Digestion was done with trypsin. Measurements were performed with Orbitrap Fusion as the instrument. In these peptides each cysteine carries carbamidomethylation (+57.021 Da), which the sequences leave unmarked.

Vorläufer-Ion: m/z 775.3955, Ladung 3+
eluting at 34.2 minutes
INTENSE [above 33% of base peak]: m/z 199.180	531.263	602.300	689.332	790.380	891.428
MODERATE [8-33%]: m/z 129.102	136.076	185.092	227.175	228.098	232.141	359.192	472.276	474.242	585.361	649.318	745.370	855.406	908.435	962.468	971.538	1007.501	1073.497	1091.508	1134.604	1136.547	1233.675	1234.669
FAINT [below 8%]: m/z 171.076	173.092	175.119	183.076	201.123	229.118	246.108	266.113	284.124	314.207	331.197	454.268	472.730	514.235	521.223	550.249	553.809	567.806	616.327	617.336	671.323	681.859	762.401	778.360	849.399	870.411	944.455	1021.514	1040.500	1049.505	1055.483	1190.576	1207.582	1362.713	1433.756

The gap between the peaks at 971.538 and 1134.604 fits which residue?
Observed 163.066, residue mass 163.063, matched to tyrosine (Y).

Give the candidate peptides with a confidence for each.
LISSAIKEEYVEATTSAGNQGR
Confidence: very strong

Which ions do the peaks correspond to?
y1 +R at 175.119, y2 +G at 232.141, y4 +NQ at 474.242, y5 +G at 531.263, y6 +A at 602.300, y7 +S at 689.332, y8 +T at 790.380, y9 +T at 891.428, y10 +A at 962.468, y11 +E at 1091.508, y12 +V at 1190.576, y16(2+) at 870.411, y20(2+) at 1049.505, b2 +LI at 227.175, b3 +S at 314.207, b5 +SA at 472.276, b6 +I at 585.361, b9 +KEE at 971.538, b10 +Y at 1134.604, b10(2+) at 567.806, b11 +V at 1233.675, b11(2+) at 617.336, b12 +E at 1362.713, b12(2+) at 681.859, b13 +A at 1433.756, y5-NH3 at 514.235, y7-H2O at 671.323, y10-H2O at 944.455, y10-H2O(2+) at 472.730, y11-H2O at 1073.497, y20-H2O(2+) at 1040.500, b5-H2O at 454.268, a2 at 199.180, internal-AT at 173.092, internal-IS at 201.123, internal-SSA-H2O at 228.098, internal-VE at 229.118, internal-SSA at 246.108, internal-ISSA at 359.192, internal-EEYV at 521.223, internal-KEEY at 550.249, imm Y at 136.076, b11 M+1 at 1234.669

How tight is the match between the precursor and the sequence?
Calculated m/z 775.3958 implies an error of -0.4 ppm.

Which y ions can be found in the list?
y1, y2, y4, y5, y6, y7, y8, y9, y10, y11, y12, y16 and y20.

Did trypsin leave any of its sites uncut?
1, on the C-terminal side of K7.

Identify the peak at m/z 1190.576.
Identity of m/z 1190.576: y12 - the last 12 residues (VEATTSAGNQGR), charge 1+.